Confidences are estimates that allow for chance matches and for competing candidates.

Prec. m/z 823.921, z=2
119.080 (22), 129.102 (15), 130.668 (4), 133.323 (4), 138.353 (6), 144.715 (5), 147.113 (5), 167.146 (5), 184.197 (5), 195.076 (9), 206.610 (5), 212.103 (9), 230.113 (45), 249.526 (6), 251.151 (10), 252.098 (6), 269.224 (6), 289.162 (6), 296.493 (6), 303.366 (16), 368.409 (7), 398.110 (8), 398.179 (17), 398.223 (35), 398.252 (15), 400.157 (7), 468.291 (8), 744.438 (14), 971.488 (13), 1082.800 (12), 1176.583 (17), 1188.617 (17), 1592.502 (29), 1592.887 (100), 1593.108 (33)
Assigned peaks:
| m/z | ion |
|---|---|
| 147.113 | y1 |
| 468.291 | y4 |
| 744.438 | y6 |
| 1188.617 | y10 |
| 230.113 | b2 |
| 129.102 | y1-H2O |
| 212.103 | b2-H2O |
Call: TQTQVDETYLHLAK (prob. 90%)
Modifications: none | Chemical formula: C72H115N19O25 | Theoretical neutral mass: 1645.8312 Da | Matched intensity: 21% | Bond coverage: 5 of 13 | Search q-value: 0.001 | Source protein: Ras-associating domain-containing protein (A0A3Q0KLT4) | Position in protein: 186-199 | Taxon: Schistosoma mansoni | Neutral mass: 1645.827 Da

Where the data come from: Sample: Schistosoma mansoni. Conditions of this sample: material: esophageal fragment of adult worm; time: adult, 45 days after mouse infection. Digestion of the proteins employed trypsin. Instrument for these spectra: Q Exactive HF.